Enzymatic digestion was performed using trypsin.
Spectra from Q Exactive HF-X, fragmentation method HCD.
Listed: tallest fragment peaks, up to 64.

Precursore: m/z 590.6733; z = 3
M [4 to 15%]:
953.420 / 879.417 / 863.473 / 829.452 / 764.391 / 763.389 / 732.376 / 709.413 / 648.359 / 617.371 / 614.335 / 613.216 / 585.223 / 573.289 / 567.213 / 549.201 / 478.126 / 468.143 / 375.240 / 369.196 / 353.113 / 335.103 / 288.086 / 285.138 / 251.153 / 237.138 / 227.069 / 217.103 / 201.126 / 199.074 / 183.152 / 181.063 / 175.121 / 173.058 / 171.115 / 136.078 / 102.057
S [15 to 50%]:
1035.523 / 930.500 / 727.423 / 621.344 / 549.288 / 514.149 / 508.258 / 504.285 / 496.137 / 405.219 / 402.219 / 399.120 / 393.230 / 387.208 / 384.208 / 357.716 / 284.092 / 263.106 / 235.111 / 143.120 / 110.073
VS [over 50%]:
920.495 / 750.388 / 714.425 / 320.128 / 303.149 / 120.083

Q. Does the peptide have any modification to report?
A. No modifications to list.

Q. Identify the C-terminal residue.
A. Arginine, symbol R.

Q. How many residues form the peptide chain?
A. A total of 15 residues.

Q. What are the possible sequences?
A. LHTVYLITDPIESIR [99%]

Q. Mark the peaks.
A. 714.425 = y6 | 110.073 = H immonium | 357.716 = y6²⁺ | 727.423 = b6 | 504.285 = y4 | 930.500 = y8 | 614.335 = b5 | 175.121 = y1 | 617.371 = y5 | 136.078 = Y immonium | 102.057 = E immonium | 829.452 = y7 | 251.153 = b2 | 709.413 = b6-H2O | 375.240 = y3